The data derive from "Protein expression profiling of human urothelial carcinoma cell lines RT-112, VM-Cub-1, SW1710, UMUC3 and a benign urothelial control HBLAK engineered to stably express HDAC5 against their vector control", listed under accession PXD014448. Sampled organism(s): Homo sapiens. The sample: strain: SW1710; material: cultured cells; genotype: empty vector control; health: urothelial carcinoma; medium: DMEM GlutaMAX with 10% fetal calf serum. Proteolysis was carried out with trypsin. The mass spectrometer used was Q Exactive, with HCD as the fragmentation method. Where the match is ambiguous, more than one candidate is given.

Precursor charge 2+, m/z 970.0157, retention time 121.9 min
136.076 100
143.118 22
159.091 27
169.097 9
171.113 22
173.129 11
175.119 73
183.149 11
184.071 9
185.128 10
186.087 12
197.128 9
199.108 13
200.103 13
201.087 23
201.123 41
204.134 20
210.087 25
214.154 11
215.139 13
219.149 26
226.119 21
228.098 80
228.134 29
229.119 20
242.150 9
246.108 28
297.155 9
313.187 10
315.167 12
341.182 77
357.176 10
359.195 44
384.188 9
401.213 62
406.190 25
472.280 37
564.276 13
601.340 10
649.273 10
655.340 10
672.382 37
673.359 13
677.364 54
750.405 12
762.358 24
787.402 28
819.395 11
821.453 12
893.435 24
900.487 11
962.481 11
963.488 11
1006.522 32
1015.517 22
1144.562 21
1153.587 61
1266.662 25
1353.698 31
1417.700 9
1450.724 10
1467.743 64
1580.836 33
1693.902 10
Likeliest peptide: [+57.0215]-STLINSLFLTDLYPER
Confidence in the match: 75%
Other possibilities: other (prob. 25%)
Precursor neutral mass: 1938.017 Da
Peak labels:
y(1): 175.119
y(3): 401.213
y(4): 564.276
y(5): 677.364
y(7): 893.435
y(8): 1006.522
y(9): 1153.587
y(10): 1266.662
y(11): 1353.698
y(12): 1467.743
y(13): 1580.836
y(14): 1693.902
b(2): 246.108
b(3): 359.195
b(4): 472.280
b(6): 673.359
y(3)-17: 384.188
y(12)-17: 1450.724
b(2)-18: 228.098
b(3)-18: 341.182
b(6)-18: 655.340
internal SL-28: 173.129
internal TL-18: 197.128
internal SL: 201.123
internal TL: 215.139
internal IN: 228.134
internal DL: 229.119
internal INS-18: 297.155
internal INS: 315.167
Imm-Y: 136.076